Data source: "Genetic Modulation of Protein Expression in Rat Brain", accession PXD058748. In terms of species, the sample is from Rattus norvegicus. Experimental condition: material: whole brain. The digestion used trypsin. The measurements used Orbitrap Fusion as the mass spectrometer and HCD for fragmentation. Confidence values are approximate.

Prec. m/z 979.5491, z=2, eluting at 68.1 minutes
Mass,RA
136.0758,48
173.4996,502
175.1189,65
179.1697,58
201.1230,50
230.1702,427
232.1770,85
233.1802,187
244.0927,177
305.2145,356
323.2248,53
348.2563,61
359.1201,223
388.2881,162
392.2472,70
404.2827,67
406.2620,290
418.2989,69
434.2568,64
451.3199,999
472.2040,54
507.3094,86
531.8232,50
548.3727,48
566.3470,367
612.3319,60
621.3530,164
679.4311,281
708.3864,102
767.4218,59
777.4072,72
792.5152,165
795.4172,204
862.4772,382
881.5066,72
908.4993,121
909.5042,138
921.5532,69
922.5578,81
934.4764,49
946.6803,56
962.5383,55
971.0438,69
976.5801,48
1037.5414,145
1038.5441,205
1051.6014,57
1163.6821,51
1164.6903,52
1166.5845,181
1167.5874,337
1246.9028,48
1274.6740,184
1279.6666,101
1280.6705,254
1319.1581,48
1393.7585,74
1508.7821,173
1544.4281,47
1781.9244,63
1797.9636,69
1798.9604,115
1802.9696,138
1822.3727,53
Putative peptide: [TMTpro]-TTNSSLEEIIDK[TMTpro], 99%
Chemical formula: C72[13C]14H146N16[15N]4O30
Mass error: -1.4 ppm
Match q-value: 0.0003
Protein match: Vacuolar protein sorting 13 homolog C (Vps13c, A0A8I5ZMR7)
Position in protein: 709-720
Observed mass: 1957.084 Da
Order taken from the database: none
Peaks accounted for: 305.21 is tag ion; 406.26 is b1+; 451.32 is y1+; 507.31 is b2+; 566.35 is y2+; 621.35 is b3+; 679.43 is y3+; 708.39 is b4+; 767.42 is a5+; 777.41 is b5-H2O+; 792.52 is y4+; 795.42 is b5+; 908.50 is b6+; 909.50 is b6+ isotope; 921.55 is y5+; 971.04 is prec-NH3++; 1037.54 is b7+; 1163.68 is y7+; 1164.69 is y7+ isotope; 1166.58 is b8+; 1279.67 is b9+